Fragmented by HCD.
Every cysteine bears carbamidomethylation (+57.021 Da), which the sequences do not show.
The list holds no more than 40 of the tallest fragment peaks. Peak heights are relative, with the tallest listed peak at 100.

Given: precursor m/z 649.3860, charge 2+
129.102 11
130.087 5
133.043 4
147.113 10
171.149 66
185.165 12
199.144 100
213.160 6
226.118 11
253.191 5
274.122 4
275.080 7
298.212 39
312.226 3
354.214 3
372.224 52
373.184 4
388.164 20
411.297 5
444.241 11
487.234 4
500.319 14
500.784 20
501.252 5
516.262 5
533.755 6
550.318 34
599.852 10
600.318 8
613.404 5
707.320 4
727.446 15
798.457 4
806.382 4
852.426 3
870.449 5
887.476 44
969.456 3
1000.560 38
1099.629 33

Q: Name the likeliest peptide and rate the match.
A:
1. VVVLCNLKPQK (confidence 0.99)

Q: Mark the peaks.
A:
mz,ion
129.102,y1-H2O
130.087,y1-NH3
133.043,imm(C(cam))
147.113,y1
171.149,a2
185.165,int. VL-CO
199.144,b2
213.160,int. VL
226.118,int. PQ
274.122,int. LC
275.080,int. CN
298.212,b3
312.226,int. VVL
354.214,y3-H2O
372.224,y3
388.164,int. LCN
411.297,b4
444.241,y7++
487.234,int. VLCN
500.319,y4
500.784,y8++
501.252,int. LCNL
516.262,int. CNLK
550.318,y9++
599.852,y10++
613.404,y5
727.446,y6
798.457,b7
870.449,y7-NH3
887.476,y7
1000.560,y8
1099.629,y9

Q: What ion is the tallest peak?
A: The peak at m/z 199.144 is the ion b2, which here means the first 2 residues (VV), charge 1+.

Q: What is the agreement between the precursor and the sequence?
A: -1.0 ppm, based on a calculated m/z of 649.3867.